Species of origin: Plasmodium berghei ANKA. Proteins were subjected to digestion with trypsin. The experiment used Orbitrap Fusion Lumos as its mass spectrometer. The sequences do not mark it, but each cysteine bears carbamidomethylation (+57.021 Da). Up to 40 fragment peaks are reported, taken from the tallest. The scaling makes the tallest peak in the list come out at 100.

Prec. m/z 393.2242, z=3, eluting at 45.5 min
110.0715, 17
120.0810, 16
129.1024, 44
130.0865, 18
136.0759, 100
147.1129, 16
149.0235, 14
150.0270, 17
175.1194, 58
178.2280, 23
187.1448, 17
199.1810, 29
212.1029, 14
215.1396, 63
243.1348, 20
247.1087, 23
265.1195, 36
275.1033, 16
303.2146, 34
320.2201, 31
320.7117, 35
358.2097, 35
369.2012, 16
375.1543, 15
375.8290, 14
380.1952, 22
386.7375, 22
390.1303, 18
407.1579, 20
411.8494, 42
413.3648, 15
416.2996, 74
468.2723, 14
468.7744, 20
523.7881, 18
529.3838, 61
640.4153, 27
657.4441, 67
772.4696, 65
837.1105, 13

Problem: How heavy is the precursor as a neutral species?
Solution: Subtract 1.00728 from the m/z and multiply the result by 3: 1176.651 Da.

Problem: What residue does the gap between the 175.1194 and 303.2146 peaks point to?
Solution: Peak-to-peak difference 128.0952; matches lysine (K), residue mass 128.0950.

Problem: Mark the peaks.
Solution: {"imm. Y": 136.0759, "y1": 175.1194, "a2": 215.1396, "b2": 243.1348, "y2": 303.2146, "y5-NH3(2+)": 320.7117, "y6(2+)": 386.7375, "int(YDQ)": 407.1579, "y3": 416.2996, "y7(2+)": 468.2723, "y8-H2O(2+)": 523.7881, "y4": 529.3838, "y5-NH3": 640.4153, "y5": 657.4441, "y6": 772.4696}

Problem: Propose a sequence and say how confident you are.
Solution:
1. LEYDQIIKR	firm

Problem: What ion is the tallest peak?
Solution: The peak at m/z 136.0759 is imm. Y: the immonium ion of tyrosine.

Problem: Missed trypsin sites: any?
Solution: 1, namely after K8.

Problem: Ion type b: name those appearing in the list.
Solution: b2.

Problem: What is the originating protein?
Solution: Exportin-7, putative (PBANKA_0811300, A0A509AKR9), residues 685 to 693.